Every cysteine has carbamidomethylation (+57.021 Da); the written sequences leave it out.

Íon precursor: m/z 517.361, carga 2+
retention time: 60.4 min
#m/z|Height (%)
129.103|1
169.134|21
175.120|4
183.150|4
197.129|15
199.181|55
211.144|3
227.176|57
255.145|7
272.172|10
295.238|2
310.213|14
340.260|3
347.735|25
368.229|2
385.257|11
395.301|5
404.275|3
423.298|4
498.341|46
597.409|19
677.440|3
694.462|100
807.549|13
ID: LLLPVLLPR [0.99]
Modified residues: none
Elemental formula: C51H92N12O10
Monoisotopic mass: 1032.7059 Da
Source protein: Alsin (ALS2, Q96Q42)
Location: 1476-1484
Observed mass: 1032.707 Da
Residues whose order the peaks leave open: none
Fragment ions:
y1 +R	175.120
y2 +P	272.172
y3 +L	385.257
y4 +L	498.341
y5 +V	597.409
y6 +P	694.462
y6 2+	347.735
y7 +L	807.549
y7 2+	404.275
b2 +LL	227.176
b3 +L	340.260
y2-NH3	255.145
y3-NH3	368.229
y6-NH3	677.440
a2	199.181
internal-PV-CO	169.134
internal-LP-CO	183.150
internal-PV	197.129
internal-LP	211.144
internal-LPV	310.213
internal-LLPV	423.298

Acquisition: Source species: Homo sapiens. Ion dissociation was performed by HCD.